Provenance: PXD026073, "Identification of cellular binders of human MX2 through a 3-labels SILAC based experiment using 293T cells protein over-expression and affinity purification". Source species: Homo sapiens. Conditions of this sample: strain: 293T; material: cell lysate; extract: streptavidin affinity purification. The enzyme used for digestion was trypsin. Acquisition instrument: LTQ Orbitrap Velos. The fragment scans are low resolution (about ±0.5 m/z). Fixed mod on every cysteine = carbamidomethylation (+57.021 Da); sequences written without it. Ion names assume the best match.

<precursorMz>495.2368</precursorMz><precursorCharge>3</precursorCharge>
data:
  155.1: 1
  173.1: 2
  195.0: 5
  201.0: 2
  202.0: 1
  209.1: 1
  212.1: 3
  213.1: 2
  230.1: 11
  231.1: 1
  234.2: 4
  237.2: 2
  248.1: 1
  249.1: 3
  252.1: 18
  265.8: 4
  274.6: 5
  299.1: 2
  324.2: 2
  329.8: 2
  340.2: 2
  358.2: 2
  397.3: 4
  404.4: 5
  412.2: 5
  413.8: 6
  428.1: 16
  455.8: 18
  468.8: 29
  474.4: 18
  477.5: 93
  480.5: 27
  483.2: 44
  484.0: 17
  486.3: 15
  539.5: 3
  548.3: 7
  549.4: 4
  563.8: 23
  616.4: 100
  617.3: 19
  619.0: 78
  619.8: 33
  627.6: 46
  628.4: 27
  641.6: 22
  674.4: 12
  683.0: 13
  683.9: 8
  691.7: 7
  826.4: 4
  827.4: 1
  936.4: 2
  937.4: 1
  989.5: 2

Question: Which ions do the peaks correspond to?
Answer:
212.1  b2-H2O
230.1  b2
234.2  y2-H2O
252.1  y2
274.6  y4(2+)
412.2  y3
413.8  y6(2+)
468.8  b7(2+)
486.3  y7-H2O(2+)
548.3  y4
563.8  y8(2+)
616.4  b9(2+)
619.0  y9-H2O(2+)
627.6  y9(2+)
683.0  y10-H2O(2+)
691.7  y10(2+)
826.4  y6
827.4  y6 isotope
936.4  b7
937.4  b7 isotope
989.5  y7

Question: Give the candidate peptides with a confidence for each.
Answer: TQQHYYDK(+8.01)CPK(+8.01) (0.99)

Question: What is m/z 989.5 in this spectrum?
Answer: The signal at m/z 989.5 corresponds to y7, namely the last 7 residues (YYDKCPK), charge 1+.

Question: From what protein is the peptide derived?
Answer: Glycogen phosphorylase, liver form (PYGL, P06737), residues 71 to 81.

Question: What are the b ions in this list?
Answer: b2, b7 and b9.